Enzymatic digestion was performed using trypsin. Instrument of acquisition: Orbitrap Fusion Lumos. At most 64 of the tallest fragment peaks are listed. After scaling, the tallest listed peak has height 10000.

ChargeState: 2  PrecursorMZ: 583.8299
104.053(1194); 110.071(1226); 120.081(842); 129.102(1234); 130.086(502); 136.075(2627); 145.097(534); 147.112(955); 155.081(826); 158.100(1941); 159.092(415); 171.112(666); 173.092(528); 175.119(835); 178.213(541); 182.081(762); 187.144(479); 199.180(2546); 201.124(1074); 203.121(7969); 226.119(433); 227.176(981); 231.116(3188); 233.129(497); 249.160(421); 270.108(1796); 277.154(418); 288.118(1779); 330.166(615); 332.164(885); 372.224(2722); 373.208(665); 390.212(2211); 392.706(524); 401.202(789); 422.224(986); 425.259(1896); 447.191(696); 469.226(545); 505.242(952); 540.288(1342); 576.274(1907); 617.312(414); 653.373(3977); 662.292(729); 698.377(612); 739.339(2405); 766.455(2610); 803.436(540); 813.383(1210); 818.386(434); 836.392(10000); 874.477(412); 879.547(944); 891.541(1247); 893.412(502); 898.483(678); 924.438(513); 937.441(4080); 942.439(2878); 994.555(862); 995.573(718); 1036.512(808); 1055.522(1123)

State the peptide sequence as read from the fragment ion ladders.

The precursor, m/z 583.8299 with charge state 2+, has neutral mass 1165.645 Da.

Start at 19.018 (water plus a proton) and follow the y series from the C-terminus:
y1 175.119: +156.101 = R
y3 425.259: +250.140 = a gap (could be H + L/I, in either order)
y4 540.288: +115.029 = D
y5 653.373: +113.085 = L/I
y6 766.455: +113.082 = L/I
y7 879.547: +113.092 = L/I
The whole peptide (MH+) lies 287.11 above the last y ion, matching an open gap

For the b series, read from the N-terminus and start from a proton (1.007):
b2 173.092: +172.085 = a gap (could be A + T, in either order)
b3 288.118: +115.026 = D
b4 401.202: +113.084 = L/I

Together the steps give [gap 172.085]DLLLD[gap 250.140]R, with each open stretch written as its mass. Read L as L or I.

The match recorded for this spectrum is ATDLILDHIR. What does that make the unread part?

The gap of 172.085 is AT, calculated 172.085.
The gap of 250.140 is HI, calculated 250.143.
Its calculated mass is 1165.646 Da, and the precursor gives 1165.645.

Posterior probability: 99%
Labelled peaks: immonium H = 110.071, a(2) = 145.097, b(2)-H2O = 155.081, b(2) = 173.092, y(1) = 175.119, b(3)-H2O = 270.108, b(3) = 288.118, internal TDL = 330.166, a(4) = 373.208, b(4) = 401.202, y(3) = 425.259, y(4) = 540.288, y(5) = 653.373, y(6) = 766.455, y(7) = 879.547